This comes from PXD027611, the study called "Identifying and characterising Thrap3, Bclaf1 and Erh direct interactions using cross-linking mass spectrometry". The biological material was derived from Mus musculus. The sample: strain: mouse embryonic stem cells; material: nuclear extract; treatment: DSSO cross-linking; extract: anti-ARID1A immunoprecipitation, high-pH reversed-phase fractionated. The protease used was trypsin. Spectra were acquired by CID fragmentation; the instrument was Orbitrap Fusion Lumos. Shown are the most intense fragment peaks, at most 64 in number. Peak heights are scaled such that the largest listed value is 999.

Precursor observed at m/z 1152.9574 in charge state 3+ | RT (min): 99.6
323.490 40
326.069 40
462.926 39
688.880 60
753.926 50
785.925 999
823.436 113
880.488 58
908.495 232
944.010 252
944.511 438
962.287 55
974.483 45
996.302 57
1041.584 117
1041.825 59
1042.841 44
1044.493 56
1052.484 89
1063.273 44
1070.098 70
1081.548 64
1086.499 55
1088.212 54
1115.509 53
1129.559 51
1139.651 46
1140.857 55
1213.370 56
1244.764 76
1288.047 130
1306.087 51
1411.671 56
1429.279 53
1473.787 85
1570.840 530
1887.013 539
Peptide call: GAGGFPLPPLSPGGGAVAAALGAPPPPAGPGM[Oxidation]LPSPALR
Estimated confidence: 60%
Precursor neutral mass: 3455.850 Da
Labelled peaks: 753.926 (y16-CH4SO++); 785.925 (y16++); 1429.279 (y32++); 1473.787 (y15); 1570.840 (y16); 1887.013 (b23)